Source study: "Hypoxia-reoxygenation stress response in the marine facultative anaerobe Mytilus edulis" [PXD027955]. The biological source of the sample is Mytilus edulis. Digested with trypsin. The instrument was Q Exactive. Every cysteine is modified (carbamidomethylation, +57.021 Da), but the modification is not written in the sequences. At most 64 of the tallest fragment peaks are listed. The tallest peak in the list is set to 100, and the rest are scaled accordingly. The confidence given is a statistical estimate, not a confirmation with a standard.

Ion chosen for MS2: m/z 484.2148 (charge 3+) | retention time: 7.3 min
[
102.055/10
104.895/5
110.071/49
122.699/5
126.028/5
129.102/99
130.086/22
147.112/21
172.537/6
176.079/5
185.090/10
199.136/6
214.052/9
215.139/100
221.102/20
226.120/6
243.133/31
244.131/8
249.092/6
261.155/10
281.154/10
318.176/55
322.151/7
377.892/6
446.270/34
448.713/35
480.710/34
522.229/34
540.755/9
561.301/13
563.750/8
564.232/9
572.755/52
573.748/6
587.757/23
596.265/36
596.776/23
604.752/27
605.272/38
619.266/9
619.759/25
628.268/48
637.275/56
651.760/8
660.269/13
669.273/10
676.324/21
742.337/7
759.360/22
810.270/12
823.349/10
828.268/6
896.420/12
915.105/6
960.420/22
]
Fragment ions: 147.11 [y(1) +K], 261.16 [y(2) +N], 318.18 [y(3) +G], 446.27 [y(4) +K], 561.30 [y(5) +D], 281.15 [y(5)++], 676.32 [y(6) +D], 960.42 [y(8) +HM[+15.9949]], 480.71 [y(8)++], 604.75 [y(10)++ +TM[+15.9949]], 669.27 [y(11)++ +E], 243.13 [b(2) +IE], 628.27 [b(5) +TM[+15.9949]H], 129.10 [y(1)-H2O], 130.09 [y(1)-NH3], 244.13 [y(2)-NH3], 759.36 [y(7)-CH4SO], 896.42 [y(8)-CH4SO], 448.71 [y(8)-CH4SO++], 572.76 [y(10)-CH4SO++], 637.28 [y(11)-CH4SO++], 660.27 [y(11)-H2O++], 215.14 [a(2)], 102.06 [immonium E], 110.07 [immonium H]
Peptide call: IETM[+15.9949]HM[+15.9949]DDKGNK
Reliability: very high, 99%
Formula: C57H95N17O23S2 | Calculated mass: 1449.6228 Da | Matched intensity: 69% | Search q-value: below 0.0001 | Taxon: Mytilus edulis | Observed mass: 1449.623 Da | Order not shown by the fragments: T3-M4